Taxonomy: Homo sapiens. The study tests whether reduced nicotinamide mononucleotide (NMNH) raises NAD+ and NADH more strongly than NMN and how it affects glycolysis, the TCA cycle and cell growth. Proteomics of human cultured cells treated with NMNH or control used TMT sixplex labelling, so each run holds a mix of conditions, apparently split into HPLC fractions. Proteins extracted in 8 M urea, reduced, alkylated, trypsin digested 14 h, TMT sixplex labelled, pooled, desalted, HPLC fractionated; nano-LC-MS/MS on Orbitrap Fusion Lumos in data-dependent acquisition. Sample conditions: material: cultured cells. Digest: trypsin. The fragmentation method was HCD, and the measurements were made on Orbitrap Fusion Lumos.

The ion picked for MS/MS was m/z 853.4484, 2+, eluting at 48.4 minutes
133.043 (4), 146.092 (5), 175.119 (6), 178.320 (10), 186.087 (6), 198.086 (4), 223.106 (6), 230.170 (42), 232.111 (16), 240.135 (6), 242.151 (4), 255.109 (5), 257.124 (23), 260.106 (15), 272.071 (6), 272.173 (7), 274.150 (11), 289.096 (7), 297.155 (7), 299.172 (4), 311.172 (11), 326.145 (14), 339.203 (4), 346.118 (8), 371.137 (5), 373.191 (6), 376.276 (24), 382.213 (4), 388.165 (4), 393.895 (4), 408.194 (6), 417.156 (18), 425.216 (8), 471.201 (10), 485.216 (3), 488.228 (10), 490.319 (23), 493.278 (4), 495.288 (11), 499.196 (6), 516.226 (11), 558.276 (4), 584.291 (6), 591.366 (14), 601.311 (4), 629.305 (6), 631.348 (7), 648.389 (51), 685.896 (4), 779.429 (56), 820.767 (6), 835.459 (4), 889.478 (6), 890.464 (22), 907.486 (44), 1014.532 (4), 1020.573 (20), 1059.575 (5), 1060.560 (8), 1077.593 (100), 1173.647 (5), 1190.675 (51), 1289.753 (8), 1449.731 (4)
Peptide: AGQC[+57.0215]VIGLQMGTNK[+229.1629]
Match confidence: 0.99
Modified residues: carbamidomethylation on C4 and a TMT 6/10/11-plex tag on K14
Calculated mass: 1704.8854 Da
Explained intensity: 77%
Bond coverage: 11 of 13
Protein match: Calponin-2 (CNN2, Q99439)
Residues: 161-174
Precursor neutral mass: 1704.882 Da
Order not shown by the fragments: A1-Q3
Labelled peaks: 376.276 [y1], 490.319 [y2], 591.366 [y3], 648.389 [y4], 779.429 [y5], 907.486 [y6], 1020.573 [y7], 1077.593 [y8], 1190.675 [y9], 1289.753 [y10], 257.124 [b3], 417.156 [b4], 516.226 [b5], 629.305 [b6], 889.478 [y6-H2O], 890.464 [y6-NH3], 1059.575 [y8-H2O], 1060.560 [y8-NH3], 1173.647 [y9-NH3], 499.196 [b5-NH3], 488.228 [a5], 601.311 [a6], 186.087 [int GQ], 232.111 [int C[+57.0215]V-CO], 242.151 [int LQ], 260.106 [int C[+57.0215]V], 289.096 [int QC[+57.0215]], 299.172 [int GLQ], 346.118 [int GQC[+57.0215]], 373.191 [int C[+57.0215]VI], 388.165 [int QC[+57.0215]V], 133.043 [imm C(cam)], 230.170 [cleaved tag]